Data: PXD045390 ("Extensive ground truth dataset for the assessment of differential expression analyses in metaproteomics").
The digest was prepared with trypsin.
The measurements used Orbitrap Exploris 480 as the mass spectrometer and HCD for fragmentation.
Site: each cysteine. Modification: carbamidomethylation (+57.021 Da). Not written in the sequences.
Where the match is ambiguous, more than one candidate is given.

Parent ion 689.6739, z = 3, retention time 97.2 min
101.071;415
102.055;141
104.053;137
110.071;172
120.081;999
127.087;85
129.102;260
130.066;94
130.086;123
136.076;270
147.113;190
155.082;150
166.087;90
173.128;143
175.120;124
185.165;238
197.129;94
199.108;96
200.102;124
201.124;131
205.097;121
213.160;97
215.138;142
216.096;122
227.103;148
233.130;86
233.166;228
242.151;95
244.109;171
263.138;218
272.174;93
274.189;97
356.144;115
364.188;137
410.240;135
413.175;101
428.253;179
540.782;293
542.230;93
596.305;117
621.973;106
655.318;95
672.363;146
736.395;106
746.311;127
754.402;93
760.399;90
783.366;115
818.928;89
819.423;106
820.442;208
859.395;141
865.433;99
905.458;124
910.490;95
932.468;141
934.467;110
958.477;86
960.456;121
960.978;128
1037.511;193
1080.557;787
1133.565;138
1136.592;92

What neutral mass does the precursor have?
A neutral mass of 2066.000 Da follows from (m/z − 1.00728) × 3.

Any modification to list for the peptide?
Nope.

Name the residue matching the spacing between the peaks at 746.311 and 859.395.
The interval measures 113.084 and matches leucine or isoleucine (L/I), residue mass 113.084.

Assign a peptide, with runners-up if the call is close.
FGPEEWLQPYTDKTVEK 99%

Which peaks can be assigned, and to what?
101.071 = imm. Q | 102.055 = imm. E | 120.081 = imm. F | 129.102 = y(1)-H2O | 130.066 = y(2)-NH3 2+ | 130.086 = y(1)-NH3 | 136.076 = imm. Y | 147.113 = y(1) | 205.097 = b(2) | 356.144 = internal PEE | 413.175 = b(4)-H2O | 540.782 = y(9) 2+ | 542.230 = b(5)-H2O | 596.305 = y(10)-NH3 2+ | 746.311 = b(6) | 754.402 = y(12) 2+ | 783.366 = internal PEEWLQ | 818.928 = y(13) 2+ | 819.423 = y(13) 2+ 13C | 820.442 = y(7) | 859.395 = b(7) | 960.456 = y(16) 2+ | 1080.557 = y(9)